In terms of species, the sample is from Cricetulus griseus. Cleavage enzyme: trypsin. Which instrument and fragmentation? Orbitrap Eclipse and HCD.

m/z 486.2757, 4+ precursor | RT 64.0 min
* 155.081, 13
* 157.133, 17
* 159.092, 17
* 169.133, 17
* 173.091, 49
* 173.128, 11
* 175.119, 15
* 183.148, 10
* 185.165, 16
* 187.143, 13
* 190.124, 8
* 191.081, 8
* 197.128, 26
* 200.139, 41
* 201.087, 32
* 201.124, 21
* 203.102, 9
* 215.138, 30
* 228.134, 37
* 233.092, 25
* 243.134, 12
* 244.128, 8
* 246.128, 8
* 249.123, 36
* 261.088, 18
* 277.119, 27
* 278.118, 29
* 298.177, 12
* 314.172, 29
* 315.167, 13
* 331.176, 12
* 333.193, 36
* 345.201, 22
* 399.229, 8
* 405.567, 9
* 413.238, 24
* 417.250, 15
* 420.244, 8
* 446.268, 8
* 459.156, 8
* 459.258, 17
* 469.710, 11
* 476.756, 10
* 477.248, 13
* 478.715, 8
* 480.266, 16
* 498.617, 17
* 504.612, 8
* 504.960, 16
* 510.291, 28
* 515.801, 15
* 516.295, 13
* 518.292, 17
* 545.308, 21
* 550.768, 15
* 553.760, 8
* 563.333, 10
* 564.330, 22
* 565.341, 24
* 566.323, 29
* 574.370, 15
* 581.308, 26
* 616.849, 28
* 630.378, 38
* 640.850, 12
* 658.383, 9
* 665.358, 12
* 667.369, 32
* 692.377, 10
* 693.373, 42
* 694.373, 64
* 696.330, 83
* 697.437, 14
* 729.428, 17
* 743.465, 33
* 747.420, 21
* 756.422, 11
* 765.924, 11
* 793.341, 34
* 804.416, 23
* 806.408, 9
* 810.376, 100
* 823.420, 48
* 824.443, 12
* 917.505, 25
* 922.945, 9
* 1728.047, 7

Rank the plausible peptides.
AEIVPVTTTILDDKGNKK
Estimated probability: 99%

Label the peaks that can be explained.
173.091 is a2, 201.087 is b2, 298.177 is int. PVT, 314.172 is b3, 345.201 is y6²⁺, 413.238 is b4, 446.268 is y4, 459.258 is y8²⁺, 510.291 is b5, 515.801 is y9²⁺, 566.323 is y10²⁺, 574.370 is y5, 616.849 is y11²⁺, 667.369 is y12²⁺, 756.422 is y14-H2O²⁺, 804.416 is y7, 917.505 is y8

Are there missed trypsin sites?
2: after K14 and K17.

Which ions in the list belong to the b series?
b2, b3, b4 and b5.

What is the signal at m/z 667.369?
What appears at m/z 667.369 is y12²⁺, namely the last 12 residues (TTTILDDKGNKK), charge 2+.